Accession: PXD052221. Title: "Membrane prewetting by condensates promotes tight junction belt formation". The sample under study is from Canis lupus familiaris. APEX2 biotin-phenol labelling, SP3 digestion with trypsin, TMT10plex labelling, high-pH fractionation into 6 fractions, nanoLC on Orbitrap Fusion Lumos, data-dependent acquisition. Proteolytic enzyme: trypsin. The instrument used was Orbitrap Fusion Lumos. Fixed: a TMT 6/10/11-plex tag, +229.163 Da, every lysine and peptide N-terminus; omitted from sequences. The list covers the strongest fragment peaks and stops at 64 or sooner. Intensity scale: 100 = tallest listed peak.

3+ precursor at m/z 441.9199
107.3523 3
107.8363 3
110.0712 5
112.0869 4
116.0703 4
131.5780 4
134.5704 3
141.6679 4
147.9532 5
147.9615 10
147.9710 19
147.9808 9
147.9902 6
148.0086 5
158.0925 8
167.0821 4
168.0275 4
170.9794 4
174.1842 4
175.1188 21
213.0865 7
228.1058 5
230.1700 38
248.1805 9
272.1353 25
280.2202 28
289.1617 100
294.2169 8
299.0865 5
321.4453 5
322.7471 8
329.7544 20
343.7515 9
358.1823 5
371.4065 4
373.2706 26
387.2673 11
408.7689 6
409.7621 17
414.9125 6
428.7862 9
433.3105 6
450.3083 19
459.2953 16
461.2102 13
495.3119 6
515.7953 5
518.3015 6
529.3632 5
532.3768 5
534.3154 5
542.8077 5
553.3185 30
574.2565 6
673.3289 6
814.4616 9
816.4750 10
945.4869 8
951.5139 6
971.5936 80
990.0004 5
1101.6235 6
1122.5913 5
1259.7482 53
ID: KVSM[Oxidation]DNR
Match confidence: 0.98
Other possibilities: none found
Mods: oxidation on M4 | Elemental formula: C49[13C]8H100N14[15N]2O17S | Theoretical neutral mass: 1322.7382 Da | Precursor mass error: -0.3 ppm | Backbone bonds with an ion: 5 of 6 | Observed mass: 1322.738 Da | Order not shown by the fragments: M4-D5
Peak identities:
112.0869	Imm-R-NH3
158.0925	y1-NH3
175.1188	y1
230.1700	intact tag
272.1353	y2-NH3
289.1617	y2
294.2169	b1 2+
343.7515	b2 2+
387.2673	b3 2+
518.3015	b5 2+
574.2565	y5-CH4SO
673.3289	y6-CH4SO
971.5936	b5-CH4SO